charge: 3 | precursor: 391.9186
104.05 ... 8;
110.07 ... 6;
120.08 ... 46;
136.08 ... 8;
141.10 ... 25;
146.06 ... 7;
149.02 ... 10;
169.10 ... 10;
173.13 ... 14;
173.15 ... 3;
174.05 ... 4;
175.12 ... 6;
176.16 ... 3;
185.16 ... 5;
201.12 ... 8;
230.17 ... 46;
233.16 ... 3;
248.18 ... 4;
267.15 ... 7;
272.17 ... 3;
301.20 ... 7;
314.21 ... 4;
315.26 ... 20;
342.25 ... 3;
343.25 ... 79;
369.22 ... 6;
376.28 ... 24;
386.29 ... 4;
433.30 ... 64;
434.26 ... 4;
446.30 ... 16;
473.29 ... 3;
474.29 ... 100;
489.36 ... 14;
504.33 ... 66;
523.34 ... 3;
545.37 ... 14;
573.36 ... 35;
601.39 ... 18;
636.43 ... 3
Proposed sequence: [TMT6plex]-LMVPAGK[TMT6plex]
ID confidence: very strong, 99%
Alternatives: nothing close
Modified residues: a TMT 6/10/11-plex tag on the N-terminus and a TMT 6/10/11-plex tag on K7
Molecular formula: C48[13C]8H98N10[15N]2O12S
Calculated monoisotopic mass: 1172.7357 Da
Share of listed intensity explained: 75%
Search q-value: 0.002
Protein match: Dehydrogenase/reductase SDR family member 1 (Dhrs1, Q99L04)
Protein's organism: Mus musculus
What each peak is:
104.05 ... 8 immonium M;
110.07 ... 6 unknown;
120.08 ... 46 unknown;
136.08 ... 8 unknown;
141.10 ... 25 internal PA-28;
146.06 ... 7 unknown;
149.02 ... 10 unknown;
169.10 ... 10 internal PA;
173.13 ... 14 unknown;
173.15 ... 3 unknown;
174.05 ... 4 unknown;
175.12 ... 6 unknown;
176.16 ... 3 unknown;
185.16 ... 5 unknown;
201.12 ... 8 unknown;
230.17 ... 46 intact tag;
233.16 ... 3 unknown;
248.18 ... 4 unknown;
267.15 ... 7 unknown;
272.17 ... 3 unknown;
301.20 ... 7 y4(2+);
314.21 ... 4 unknown;
315.26 ... 20 a1;
342.25 ... 3 unknown;
343.25 ... 79 b1;
369.22 ... 6 unknown;
376.28 ... 24 y1;
386.29 ... 4 unknown;
433.30 ... 64 y2;
434.26 ... 4 unknown;
446.30 ... 16 a2;
473.29 ... 3 unknown;
474.29 ... 100 b2;
489.36 ... 14 unknown;
504.33 ... 66 y3;
523.34 ... 3 unknown;
545.37 ... 14 a3;
573.36 ... 35 b3;
601.39 ... 18 y4;
636.43 ... 3 unknown

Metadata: Origin (species): Mus musculus. The sample: material: primary lung fibroblasts; tmt channels: control, hypoosmotic, hyperosmotic, low temperature, high temperature (duplicates) mixed in one run. The protein sample was treated with trypsin for digestion. Mass spectrometer: Q Exactive. Fragmentation method: HCD.